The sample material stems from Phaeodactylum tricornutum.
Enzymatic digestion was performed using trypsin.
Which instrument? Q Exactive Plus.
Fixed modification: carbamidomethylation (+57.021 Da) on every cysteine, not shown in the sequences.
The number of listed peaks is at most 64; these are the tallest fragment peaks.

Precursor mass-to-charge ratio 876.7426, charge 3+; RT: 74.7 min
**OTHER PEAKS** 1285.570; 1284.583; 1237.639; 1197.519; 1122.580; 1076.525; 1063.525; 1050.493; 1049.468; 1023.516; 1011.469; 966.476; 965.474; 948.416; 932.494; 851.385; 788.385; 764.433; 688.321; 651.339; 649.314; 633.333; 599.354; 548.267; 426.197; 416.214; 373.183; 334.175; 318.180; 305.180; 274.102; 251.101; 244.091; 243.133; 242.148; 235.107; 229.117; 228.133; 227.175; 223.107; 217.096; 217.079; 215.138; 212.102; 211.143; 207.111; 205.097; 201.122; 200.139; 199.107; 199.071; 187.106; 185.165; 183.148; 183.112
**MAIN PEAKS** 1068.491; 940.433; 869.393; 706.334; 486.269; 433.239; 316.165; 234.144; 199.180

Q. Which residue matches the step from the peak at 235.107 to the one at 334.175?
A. The two peaks differ by 99.068; this matches valine (V), residue mass 99.068.

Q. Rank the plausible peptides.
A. FSVFGLIGDGTSYSEGAAYGTDQASK (99%)

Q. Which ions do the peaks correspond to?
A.
SV internal	187.106
SE-H2O internal	199.071
LI-CO internal	199.180
FG internal	205.097
a2	207.111
SE internal	217.079
b2-H2O	217.096
SY-CO internal	223.107
LI internal	227.175
y2	234.144
b2	235.107
DQ internal	244.091
SY internal	251.101
DGT internal	274.102
y3	305.180
b3-H2O	316.165
FGL internal	318.180
b3	334.175
y4-NH3	416.214
y8-H2O++	426.197
y4	433.239
y5	548.267
b6-H2O	633.333
y6	649.314
y7-H2O	688.321
y7	706.334
b7	764.433
y8-H2O	851.385
y8	869.393
y9	940.433
y10	1011.469
y11	1068.491

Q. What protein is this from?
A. Uncharacterized protein (PTTT1_LOCUS10776, A0A8J9S4S7), residues 34 to 59.